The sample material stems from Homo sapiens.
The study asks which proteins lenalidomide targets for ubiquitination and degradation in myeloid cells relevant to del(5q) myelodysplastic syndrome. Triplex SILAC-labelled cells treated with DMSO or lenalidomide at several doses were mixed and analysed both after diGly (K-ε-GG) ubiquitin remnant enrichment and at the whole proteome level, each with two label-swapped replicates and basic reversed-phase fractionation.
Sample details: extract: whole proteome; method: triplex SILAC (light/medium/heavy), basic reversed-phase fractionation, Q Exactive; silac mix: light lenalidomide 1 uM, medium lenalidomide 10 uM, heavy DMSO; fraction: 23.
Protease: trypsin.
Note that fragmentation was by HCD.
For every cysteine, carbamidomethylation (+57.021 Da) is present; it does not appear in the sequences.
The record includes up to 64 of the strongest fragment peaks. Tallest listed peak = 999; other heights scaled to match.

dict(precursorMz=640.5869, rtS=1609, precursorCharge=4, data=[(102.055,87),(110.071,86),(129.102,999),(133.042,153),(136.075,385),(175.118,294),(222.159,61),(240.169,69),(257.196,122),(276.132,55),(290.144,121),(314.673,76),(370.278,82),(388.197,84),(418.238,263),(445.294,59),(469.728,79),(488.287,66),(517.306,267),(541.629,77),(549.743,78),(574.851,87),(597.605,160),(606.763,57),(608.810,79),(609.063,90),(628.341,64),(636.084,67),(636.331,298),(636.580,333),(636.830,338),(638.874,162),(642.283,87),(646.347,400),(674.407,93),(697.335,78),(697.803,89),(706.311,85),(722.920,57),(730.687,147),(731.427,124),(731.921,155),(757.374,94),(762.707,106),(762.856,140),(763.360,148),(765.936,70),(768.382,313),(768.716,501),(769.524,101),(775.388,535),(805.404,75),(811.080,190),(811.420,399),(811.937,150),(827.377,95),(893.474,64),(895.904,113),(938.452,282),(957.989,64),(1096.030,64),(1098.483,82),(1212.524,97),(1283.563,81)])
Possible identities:
  KKLTGIKHELQANCYEEVKDR	firm
Monoisotopic mass: 2558.3275 Da
Mass error: -3.5 ppm
Share of listed intensity explained: 85%
Bonds covered: 17 of 20
Protein match: Cofilin-1 (CFL1, P23528)
Observed mass: 2558.318 Da
Fragment annotation:
b2^2+	129.10
y6	775.39
y19^3+ 13C	768.72
y5	646.35
y20^3+ 13C	811.42
Y immonium	136.08
prec-17^4+ 13C2	636.83
prec-17^4+ 13C	636.58
y19^3+	768.38
prec-17^4+	636.33
y1	175.12
y7	938.45
y4	517.31
y3	418.24
y20^3+	811.08
y14^3+	597.61
C(cam) immonium	133.04
y12^2+ 13C	763.36
y18^3+	730.69
y12^2+	762.86
b13^2+	731.43
b2	257.20
y2	290.14
y14^2+	895.90
b7	769.52
y9	1212.52
y13^2+	827.38
y6-18	757.37
b12^2+	674.41
y11-17^2+	697.80
E immonium	102.06
y10^2+	642.28
H immonium	110.07
y11^2+	706.31
y6^2+	388.20
y8	1098.48
b3	370.28
y10	1283.56
y7^2+	469.73
y8^2+	549.74
y5-18^2+	314.67
b2-17	240.17
prec-18^4+	636.08
y5-18	628.34
y9^2+	606.76
b13-17^2+	722.92